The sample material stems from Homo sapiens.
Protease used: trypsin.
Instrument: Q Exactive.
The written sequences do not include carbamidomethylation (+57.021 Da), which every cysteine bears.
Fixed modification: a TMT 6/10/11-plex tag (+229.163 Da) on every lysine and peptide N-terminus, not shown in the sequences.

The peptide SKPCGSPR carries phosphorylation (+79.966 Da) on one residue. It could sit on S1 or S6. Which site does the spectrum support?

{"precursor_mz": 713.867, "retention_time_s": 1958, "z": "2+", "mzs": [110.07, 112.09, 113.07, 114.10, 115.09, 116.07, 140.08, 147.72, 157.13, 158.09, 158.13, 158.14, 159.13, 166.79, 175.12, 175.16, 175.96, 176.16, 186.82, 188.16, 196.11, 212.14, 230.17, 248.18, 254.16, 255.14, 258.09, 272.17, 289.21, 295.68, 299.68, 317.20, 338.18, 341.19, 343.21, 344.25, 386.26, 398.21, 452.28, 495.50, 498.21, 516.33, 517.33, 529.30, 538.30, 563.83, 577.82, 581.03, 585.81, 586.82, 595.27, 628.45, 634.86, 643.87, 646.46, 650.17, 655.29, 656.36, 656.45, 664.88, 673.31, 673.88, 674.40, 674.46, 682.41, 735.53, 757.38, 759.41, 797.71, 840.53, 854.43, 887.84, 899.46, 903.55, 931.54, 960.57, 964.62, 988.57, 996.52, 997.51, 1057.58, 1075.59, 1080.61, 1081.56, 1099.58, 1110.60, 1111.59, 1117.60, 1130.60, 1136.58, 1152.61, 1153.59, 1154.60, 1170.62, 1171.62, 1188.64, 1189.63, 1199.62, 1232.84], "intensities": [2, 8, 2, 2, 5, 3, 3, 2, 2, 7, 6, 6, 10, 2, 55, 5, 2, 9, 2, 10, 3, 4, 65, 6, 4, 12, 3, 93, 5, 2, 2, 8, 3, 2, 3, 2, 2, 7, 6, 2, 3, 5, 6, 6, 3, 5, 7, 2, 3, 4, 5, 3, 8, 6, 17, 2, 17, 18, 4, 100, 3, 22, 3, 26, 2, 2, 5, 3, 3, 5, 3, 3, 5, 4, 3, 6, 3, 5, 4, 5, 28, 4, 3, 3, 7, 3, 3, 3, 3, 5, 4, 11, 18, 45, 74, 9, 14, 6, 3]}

SKPCGS[+79.9663]PR, modified at S6. The ions b1 at 317.20, b2 at 674.46 and b5 at 988.57 fit S6 and not S1.

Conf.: confident, 99%
Matched peaks:
112.09 → imm. R-NH3
158.09 → y1-NH3
175.12 → y1
230.17 → tag ion
254.16 → y2-H2O
255.14 → y2-NH3
258.09 → internal-PC
272.17 → y2
289.21 → a1
317.20 → b1
341.19 → y3-H3PO4
398.21 → y4-H3PO4
529.30 → b6-H3PO4++
577.82 → b7-H3PO4++
646.46 → a2
655.29 → y6-H3PO4
656.45 → b2-H2O
664.88 → p-H3PO4++
674.46 → b2
903.55 → a4
931.54 → b4
960.57 → a5
988.57 → b5
1057.58 → b6-H3PO4